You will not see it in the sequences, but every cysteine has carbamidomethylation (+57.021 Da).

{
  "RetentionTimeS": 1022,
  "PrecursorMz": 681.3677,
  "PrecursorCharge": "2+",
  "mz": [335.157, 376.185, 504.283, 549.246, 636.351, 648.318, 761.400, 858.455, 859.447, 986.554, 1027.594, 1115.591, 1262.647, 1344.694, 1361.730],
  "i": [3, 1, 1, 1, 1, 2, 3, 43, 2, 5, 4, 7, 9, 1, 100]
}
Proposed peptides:
- VFEKPIVVDCR	almost certain, 99%
Formula: C61H100N16O17S
Precursor mass error: +2.6 ppm
Backbone bonds with an ion: 8 of 10
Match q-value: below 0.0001
Protein match: Ribosomal protein L13 (AM587_10011751, W2JUG3)
Protein positions: 2-12
Neutral mass: 1360.721 Da
Stretches of unproven order: V8-D9, C10-R11
Fragment assignments:
ion	m/z
y4	549.246
y5	648.318
y6	761.400
y7	858.455
y8	986.554
y9	1115.591
y10	1262.647
b3	376.185
b4	504.283
b9	1027.594
p	1361.730

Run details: The sample analysed here came from Phytophthora nicotianae. The sample: material: zoospore flagella membrane fraction; time: zoospore stage; medium: V8 liquid medium, then 2% water agar for 7 days, zoospores released in water; extract: membrane-enriched (Mem-PER), SDS-PAGE gel band in-gel tryptic digest. Protease used: trypsin. The data come from timsTOF Pro.